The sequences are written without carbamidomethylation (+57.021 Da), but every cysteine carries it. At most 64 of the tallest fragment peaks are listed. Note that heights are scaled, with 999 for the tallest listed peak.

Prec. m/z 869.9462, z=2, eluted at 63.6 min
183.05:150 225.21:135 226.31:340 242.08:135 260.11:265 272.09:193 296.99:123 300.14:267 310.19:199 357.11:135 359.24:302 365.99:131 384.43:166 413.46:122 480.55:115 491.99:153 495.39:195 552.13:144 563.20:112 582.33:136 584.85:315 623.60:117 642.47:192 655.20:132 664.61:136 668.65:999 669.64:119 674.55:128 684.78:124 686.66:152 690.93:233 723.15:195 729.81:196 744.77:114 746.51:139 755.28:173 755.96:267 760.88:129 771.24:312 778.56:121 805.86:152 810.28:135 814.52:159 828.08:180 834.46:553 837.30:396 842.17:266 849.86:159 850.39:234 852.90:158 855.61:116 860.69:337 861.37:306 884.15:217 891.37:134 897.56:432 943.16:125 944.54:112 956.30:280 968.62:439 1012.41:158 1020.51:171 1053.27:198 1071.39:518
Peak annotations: 260.11 = y(2) +LK | 359.24 = y(3) +V | 668.65 = y(6) +PLV | 897.56 = y(8) +ND | 968.62 = y(9) +A | 834.46 = y(15) 2+ | 296.99 = b(3) +APQ | 771.24 = b(7) | 842.17 = b(8) +A | 956.30 = b(9) +N | 1071.39 = b(10) +D | 242.08 = y(2)-H2O | 860.69 = precursor-H2O 2+ | 669.64 = y(6) 13C
Proposed peptide: APQSEEEANDPLVVLK
Confidence: firm, 99%
Chemical formula: C75H123N19O28
Monoisotopic mass: 1737.8785 Da
Mass error: -0.4 ppm
Matched intensity: 37%
Protein match: Ubiquitin carboxyl-terminal hydrolase 40 (Usp40, Q8BWR4)
Location: 334-349
Protein's organism: Mus musculus
Observed mass: 1737.878 Da
Stretches of unproven order: P2-Q3, S4-E7, P11-V13, L15-K16

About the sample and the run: The sample was sourced from Mus musculus. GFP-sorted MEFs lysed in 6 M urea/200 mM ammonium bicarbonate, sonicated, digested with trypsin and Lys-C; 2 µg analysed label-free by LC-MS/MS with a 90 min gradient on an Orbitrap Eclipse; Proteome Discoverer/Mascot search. Experimental condition: material: oncogene-expressing (E1A, HRas G12V) mouse embryonic fibroblasts; genotype: Rnf144b knockdown (shRNA); medium: DMEM with 10% FBS. Proteins were subjected to digestion with trypsin. Data were collected with HCD fragmentation on Orbitrap Eclipse. Fragments were measured at unit resolution, so match them within 0.5 m/z.